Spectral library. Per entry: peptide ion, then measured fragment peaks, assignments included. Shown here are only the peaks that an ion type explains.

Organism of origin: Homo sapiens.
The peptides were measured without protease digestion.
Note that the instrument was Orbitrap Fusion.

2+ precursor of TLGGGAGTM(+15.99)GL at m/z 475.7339
86.096 496 L/I immonium
132.102 196 y1
141.066 25 internal-GT-H2O
159.077 19 internal-GT
171.113 88 y2-H2O
172.072 26 internal-GGG
187.144 999 a2
189.124 408 y2
205.064 47 internal-M(+15.99)G
215.139 321 b2
249.091 18 internal-TM(+15.99)
272.161 82 b3
306.113 30 internal-GTM(+15.99)
311.172 22 b4-H2O
329.182 18 b4
336.160 156 y3
368.194 32 b5-H2O
386.203 24 b5
429.246 23 a6
437.207 46 y4
439.231 95 b6-H2O
457.243 76 b6
494.229 158 y5
496.253 59 b7-H2O
565.266 44 y6
597.300 162 b8-H2O
615.310 73 b8
622.288 38 y7
672.332 153 y9-CH4SO
679.310 31 y8
718.320 132 y9-H2O
736.330 439 y9
744.336 382 b9-H2O
762.345 418 b9
801.357 96 b10-H2O
819.368 465 b10
950.463 348 precursor
Reliability: confident

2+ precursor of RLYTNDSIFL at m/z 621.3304
120.081 292 F immonium
132.102 23 y1
279.171 282 y2
433.256 20 b3
534.304 15 b4
648.348 27 b5
746.348 41 b6-NH3
763.374 243 b6
822.411 43 a7
832.395 139 b7-H2O
850.406 262 b7
935.495 257 a8
945.480 86 b8-H2O
963.491 999 b8
1082.563 47 a9
1092.550 29 b9-H2O
1110.559 390 b9
1241.654 161 precursor
Reliability: confident